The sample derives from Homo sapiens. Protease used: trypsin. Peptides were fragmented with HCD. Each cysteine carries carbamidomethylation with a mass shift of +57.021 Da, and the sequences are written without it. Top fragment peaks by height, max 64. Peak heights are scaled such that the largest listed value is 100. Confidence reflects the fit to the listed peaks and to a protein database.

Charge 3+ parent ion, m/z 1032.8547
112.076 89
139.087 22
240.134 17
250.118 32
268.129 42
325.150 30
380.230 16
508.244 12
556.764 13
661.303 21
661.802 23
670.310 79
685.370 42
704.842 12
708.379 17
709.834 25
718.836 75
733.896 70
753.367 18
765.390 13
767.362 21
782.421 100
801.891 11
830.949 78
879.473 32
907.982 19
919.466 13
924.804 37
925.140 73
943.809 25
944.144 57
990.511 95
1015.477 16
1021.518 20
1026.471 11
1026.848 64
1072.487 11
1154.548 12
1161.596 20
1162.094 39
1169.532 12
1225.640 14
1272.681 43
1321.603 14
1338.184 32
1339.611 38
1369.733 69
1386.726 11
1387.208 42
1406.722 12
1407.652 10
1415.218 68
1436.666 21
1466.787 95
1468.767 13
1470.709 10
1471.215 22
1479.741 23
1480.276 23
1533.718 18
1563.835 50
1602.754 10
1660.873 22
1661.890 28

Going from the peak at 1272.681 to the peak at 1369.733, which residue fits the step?
Between the peaks lies a gap of 97.052, matching proline (P), for which the residue mass is 97.053.

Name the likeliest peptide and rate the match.
[Acetyl]-PQGPPQQGGHQQGPPPPPPGKPQGPPPQGGR
Certainty: secure, 99%
Other possibilities: none in contention

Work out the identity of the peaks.
112.08 a1; 240.13 a2; 250.12 b2-H2O; 268.13 b2; 325.15 b3; 380.23 internal-PPGK; 661.30 b13-H2O^2; 661.80 b13-NH3^2; 670.31 b13^2; 685.37 y14^2; 708.38 y7; 709.83 b14-H2O^2; 718.84 b14^2; 733.90 y15^2; 767.36 b15^2; 782.42 y16^2; 830.95 y17^2; 879.47 y18^2; 907.98 y19^2; 924.80 y28^3; 925.14 y28^3 13C; 943.81 y29^3; 944.14 y29^3 13C; 990.51 y10; 1026.47 b10; 1026.85 precursor-H2O^3; 1161.60 y24^2; 1162.09 y24^2 13C; 1272.68 y13; 1321.60 b13-H2O; 1338.18 y27^2; 1339.61 b13; 1369.73 y14; 1415.22 y29^2; 1436.67 b14; 1466.79 y15; 1533.72 b15; 1563.84 y16